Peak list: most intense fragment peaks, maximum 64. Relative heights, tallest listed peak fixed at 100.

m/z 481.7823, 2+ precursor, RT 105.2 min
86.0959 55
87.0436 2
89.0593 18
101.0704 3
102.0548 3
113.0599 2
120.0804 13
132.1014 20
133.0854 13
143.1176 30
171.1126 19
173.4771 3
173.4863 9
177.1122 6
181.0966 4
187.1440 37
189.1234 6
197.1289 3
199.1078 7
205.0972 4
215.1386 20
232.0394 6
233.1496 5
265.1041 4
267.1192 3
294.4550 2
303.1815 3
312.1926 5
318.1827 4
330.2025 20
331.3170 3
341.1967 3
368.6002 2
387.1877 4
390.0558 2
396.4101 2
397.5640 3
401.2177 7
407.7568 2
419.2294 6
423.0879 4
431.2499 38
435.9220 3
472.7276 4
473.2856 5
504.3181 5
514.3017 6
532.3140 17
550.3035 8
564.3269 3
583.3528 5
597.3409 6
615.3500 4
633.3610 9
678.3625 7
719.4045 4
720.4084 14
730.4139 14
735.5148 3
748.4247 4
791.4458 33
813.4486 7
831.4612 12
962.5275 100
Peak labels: 86.0959 [imm(L/I)] | 431.2499 [y4] | 187.1440 [a2] | 143.1176 [GL-CO internal] | 330.2025 [y3] | 132.1014 [y1] | 215.1386 [b2] | 171.1126 [GL internal] | 532.3140 [b5] | 730.4139 [b7] | 120.0804 [imm(F)] | 831.4612 [b8] | 633.3610 [b6] | 401.2177 [b4-H2O] | 199.1078 [TP internal] | 813.4486 [b8-H2O] | 419.2294 [b4] | 514.3017 [b5-H2O] | 312.1926 [y3-H2O] | 233.1496 [y2] | 504.3181 [a5] | 748.4247 [y7] | 318.1827 [LFG internal] | 205.0972 [FG internal] | 181.0966 [TP-H2O internal] | 615.3500 [b6-H2O] | 197.1289 [b2-H2O]
Rank 1: TLFGLTPTL
Confidence in the match: secure, 99%
Modified residues: none
Chemical formula: C46H75N9O13
Calculated mass: 961.5484 Da
Intensity explained: 55%
Cleavages seen: 6 of 8
Species: Homo sapiens
Observed mass: 961.550 Da
Order not shown by the fragments: T1-L2, F3-G4

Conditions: Origin (species): Homo sapiens. Sample details: run type: fraction series; strain: SK-N-MC expressing HLA-A*02:01; material: cells; health: Ewing sarcoma; treatment: untreated; extract: HLA class I peptides (bb7.2 immunoprecipitation); fraction: 8. Note that the peptides were measured with no protease digestion. Spectrometer: Orbitrap Fusion.